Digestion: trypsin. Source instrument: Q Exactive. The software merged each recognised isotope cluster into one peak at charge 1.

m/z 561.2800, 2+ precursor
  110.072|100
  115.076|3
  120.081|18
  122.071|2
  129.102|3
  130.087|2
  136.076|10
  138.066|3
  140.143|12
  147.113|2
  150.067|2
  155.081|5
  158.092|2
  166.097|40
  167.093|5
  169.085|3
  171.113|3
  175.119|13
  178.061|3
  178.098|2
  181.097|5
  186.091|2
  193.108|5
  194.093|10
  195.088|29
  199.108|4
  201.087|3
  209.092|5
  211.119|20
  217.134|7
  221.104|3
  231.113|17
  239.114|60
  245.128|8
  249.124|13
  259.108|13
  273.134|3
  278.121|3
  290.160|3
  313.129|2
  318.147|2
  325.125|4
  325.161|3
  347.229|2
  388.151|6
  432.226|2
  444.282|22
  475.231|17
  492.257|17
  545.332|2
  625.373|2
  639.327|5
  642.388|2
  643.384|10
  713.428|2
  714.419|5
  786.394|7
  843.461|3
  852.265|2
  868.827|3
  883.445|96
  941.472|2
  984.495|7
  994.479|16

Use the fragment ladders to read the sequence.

Precursor record: m/z 561.2800 | charge 2+ | neutral mass 1120.545 Da.

The y ladder begins at 19.018 (water plus a proton) and is read from the C-terminus:
y1 175.119: +156.101 = R
y 492.257: +317.138 = tentatively M + W, order unknown
y 639.327: +147.070 = F
y 786.394: +147.067 = F
y 883.445: +97.051 = P
y 984.495: +101.050 = T
MH+ exceeds the last y ion by 137.06, corresponding to H

Sequence with mass gaps: HTPFF{317.138}R.

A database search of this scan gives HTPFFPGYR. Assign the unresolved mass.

317.138 = PGY (calculated 317.138)
Calculated mass 1120.545 Da; observed 1120.545 Da.

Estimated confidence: 0.99
Interpreted peaks: imm(H) at 110.072; imm(F) at 120.081; imm(Y) at 136.076; PG internal at 155.081; y1-NH3 at 158.092; TP-CO internal at 171.113; y1 at 175.119; TP-H2O internal at 181.097; TP internal at 199.108; a2 at 211.119; PF-CO internal at 217.134; b2-H2O at 221.104; b2 at 239.114; PF internal at 245.128; PGY internal at 318.147; y4-NH3 at 475.231; y4 at 492.257; y5 at 639.327; y6 at 786.394; y7 at 883.445; y8 at 984.495